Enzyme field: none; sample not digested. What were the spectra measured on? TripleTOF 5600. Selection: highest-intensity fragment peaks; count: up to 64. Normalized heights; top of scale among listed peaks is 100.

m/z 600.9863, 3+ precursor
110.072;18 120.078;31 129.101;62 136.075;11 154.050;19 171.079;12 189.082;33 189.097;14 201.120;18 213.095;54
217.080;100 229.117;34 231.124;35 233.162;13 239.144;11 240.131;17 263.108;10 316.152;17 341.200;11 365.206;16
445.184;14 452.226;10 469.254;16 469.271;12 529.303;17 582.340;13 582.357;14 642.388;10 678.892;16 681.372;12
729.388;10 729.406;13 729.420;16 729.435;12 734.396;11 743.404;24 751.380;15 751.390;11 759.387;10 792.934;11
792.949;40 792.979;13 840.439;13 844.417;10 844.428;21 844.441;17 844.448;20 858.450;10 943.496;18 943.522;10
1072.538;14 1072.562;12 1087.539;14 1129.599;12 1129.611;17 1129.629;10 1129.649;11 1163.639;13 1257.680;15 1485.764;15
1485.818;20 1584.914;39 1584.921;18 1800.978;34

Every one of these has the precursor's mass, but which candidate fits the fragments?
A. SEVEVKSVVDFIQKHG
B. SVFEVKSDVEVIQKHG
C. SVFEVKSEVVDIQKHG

Answer: A

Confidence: 0.99
Fragment assignments: 110.072 [H immonium] | 120.078 [F immonium] | 189.082 [a2] | 201.120 [int. EV-CO] | 213.095 [y2] | 217.080 [b2] | 229.117 [int. EV] | 316.152 [b3] | 341.200 [y3] | 365.206 [y6 2+] | 445.184 [b4] | 452.226 [y4-NH3] | 469.254 [y4] | 582.340 [y5] | 678.892 [y12 2+] | 729.406 [y6] | 734.396 [y13-H2O 2+] | 743.404 [y13 2+] | 759.387 [b7] | 792.934 [y14 2+] | 840.439 [b8-H2O] | 844.428 [y7] | 858.450 [b8] | 943.496 [y8] | 1072.562 [b10] | 1129.599 [y10] | 1257.680 [y11] | 1485.818 [y13] | 1584.914 [y14]